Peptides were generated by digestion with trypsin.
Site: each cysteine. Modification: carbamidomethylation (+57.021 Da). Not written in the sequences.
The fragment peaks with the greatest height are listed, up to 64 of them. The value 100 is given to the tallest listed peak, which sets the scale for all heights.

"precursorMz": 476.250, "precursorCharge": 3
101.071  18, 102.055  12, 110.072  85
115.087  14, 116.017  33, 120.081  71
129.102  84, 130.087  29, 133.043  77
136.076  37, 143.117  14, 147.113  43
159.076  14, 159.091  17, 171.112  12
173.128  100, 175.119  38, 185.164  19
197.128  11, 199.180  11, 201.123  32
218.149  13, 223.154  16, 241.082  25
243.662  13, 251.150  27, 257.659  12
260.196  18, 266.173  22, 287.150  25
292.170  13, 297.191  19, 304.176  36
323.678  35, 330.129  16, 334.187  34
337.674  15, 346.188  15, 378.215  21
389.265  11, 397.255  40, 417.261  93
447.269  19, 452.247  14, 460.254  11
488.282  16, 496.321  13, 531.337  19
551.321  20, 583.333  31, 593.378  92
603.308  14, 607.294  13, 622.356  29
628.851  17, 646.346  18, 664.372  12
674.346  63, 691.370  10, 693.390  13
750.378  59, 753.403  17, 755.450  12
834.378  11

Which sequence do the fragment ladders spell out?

For the precursor at m/z 476.250 in charge state 3+, the neutral mass is 1425.728 Da.

y ions read from the C-terminal end; the starting point is water plus a proton (19.018):
y1 147.113: +128.095 = K
y2 260.196: +113.083 = L/I
y3 397.255: +137.059 = H
y4 496.321: +99.066 = V
y5 593.378: +97.057 = P
y6 753.403: +160.025 = C(+57.02)
Last y ion to whole peptide (MH+): 673.33 = a gap, left open

From the N-terminus, the b series, with one proton (1.007) as its origin:
b2 304.176: +303.169 = a gap that may be F + R (this step gives no order)
b3 417.261: +113.085 = L/I
b5 674.346: +257.085 = a gap that may be C(+57.02) + P, or E + Q (this step gives no order)
b6 834.378: +160.032 = C(+57.02)

That gives [gap 303.169]L[gap 257.085]CPVHLK; these steps do not settle the rest. L is written for L/I.

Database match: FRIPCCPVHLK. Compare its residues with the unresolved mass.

303.169: FR, 303.170 by calculation
257.085: PC[Carbamidomethyl], 257.083 by calculation
The peptide's calculated mass is 1425.737 Da.

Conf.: probable
Fragment assignments: 110.072 (imm H) | 120.081 (imm F) | 129.102 (y1-H2O) | 130.087 (y1-NH3) | 133.043 (imm C(cam)) | 147.113 (y1) | 257.659 (b4(2+)) | 260.196 (y2) | 287.150 (b2-NH3) | 297.191 (y5(2+)) | 304.176 (b2) | 334.187 (int PVH) | 337.674 (b5(2+)) | 389.265 (a3) | 397.255 (y3) | 417.261 (b3) | 447.269 (int PVHL) | 496.321 (y4) | 593.378 (y5) | 646.346 (a5) | 674.346 (b5) | 753.403 (y6) | 834.378 (b6)